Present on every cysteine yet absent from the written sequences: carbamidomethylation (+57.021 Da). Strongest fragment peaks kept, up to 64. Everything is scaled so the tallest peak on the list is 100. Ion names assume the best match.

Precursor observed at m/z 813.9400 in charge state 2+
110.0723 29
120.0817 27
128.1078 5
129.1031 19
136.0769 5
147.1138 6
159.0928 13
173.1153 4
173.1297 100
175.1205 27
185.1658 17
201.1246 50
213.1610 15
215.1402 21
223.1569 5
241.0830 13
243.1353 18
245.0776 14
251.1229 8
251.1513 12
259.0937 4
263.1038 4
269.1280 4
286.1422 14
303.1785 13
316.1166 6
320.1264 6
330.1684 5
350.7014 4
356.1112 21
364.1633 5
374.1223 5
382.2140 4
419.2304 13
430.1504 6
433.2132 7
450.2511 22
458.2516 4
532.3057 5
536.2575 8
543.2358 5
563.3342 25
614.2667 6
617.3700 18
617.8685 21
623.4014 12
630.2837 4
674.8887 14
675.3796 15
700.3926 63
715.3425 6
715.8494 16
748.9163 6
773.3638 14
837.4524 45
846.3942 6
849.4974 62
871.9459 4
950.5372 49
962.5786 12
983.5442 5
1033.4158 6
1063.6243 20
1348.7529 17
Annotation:
110.07  imm. H
120.08  imm. F
175.12  y1
251.12  a2
286.14  internal DGL
303.18  y2
320.13  internal FDG
419.23  y6^2
433.21  internal FDGL
450.25  y3
563.33  y4
617.37  y10^2
617.87  y10^2 iso1
674.89  y11^2
700.39  y5
837.45  y6
950.54  y7
1063.62  y8
1348.75  y11
Putative peptide: MFDGLILHHLFQR
Assignment confidence: secure, 99%
Modifications: none | Formula: C76H115N21O17S | Calculated mass: 1625.8501 Da | Intensity explained: 43% | Cleavages seen: 10 of 12 | Taxon: Homo sapiens | Order taken from the database: M1-F2, G4-L5

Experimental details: Derived from Homo sapiens. Fragmentation type: HCD.